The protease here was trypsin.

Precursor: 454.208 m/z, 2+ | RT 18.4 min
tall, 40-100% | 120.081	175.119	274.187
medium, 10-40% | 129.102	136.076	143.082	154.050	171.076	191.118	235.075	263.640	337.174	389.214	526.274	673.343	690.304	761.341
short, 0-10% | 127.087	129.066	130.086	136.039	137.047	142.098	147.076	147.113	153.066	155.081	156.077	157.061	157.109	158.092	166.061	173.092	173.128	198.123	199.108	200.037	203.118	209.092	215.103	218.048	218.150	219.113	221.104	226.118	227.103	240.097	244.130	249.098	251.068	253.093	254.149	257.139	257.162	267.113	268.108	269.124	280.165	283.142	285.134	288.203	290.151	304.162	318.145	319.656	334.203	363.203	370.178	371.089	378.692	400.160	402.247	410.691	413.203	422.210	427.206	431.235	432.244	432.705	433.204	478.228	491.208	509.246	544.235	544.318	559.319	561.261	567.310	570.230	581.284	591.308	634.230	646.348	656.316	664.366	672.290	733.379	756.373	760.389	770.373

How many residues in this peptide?
7 residues in total.

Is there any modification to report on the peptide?
Yes. Reportable: oxidation on M2.

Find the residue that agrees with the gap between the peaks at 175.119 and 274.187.
The step is 99.068; valine (V) has residue mass 99.068 and matches it.

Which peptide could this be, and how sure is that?
SM[Oxidation]FHDVR (99%)

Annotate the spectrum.
120.08 imm. F | 157.11 y(1)-H2O | 158.09 y(1)-NH3 | 171.08 b(2)-CH4SO | 175.12 y(1) | 215.10 int(DV) | 235.08 b(2) | 253.09 int(HD) | 257.14 int(FH-CO) | 257.16 y(2)-NH3 | 263.64 y(4)++ | 274.19 y(2) | 285.13 int(FH) | 318.15 b(3)-CH4SO | 337.17 y(5)++ | 378.69 y(6)-CH4SO++ | 389.21 y(3) | 400.16 int(FHD) | 410.69 y(6)++ | 422.21 prec-CH4SO++ | 509.25 y(4)-NH3 | 526.27 y(4) | 570.23 b(5)-CH4SO | 634.23 b(5) | 656.32 y(5)-NH3 | 673.34 y(5) | 756.37 y(6)-CH4SO

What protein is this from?
Cytosolic purine 5'-nucleotidase (PTSG_12614, F2UHD5, Salpingoeca rosetta), residues 103 to 109.

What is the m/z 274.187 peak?
The ion at m/z 274.187 is y(2), corresponding to the last 2 residues (VR), charge 1+.

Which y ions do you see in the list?
y1, y2, y3, y4, y5 and y6.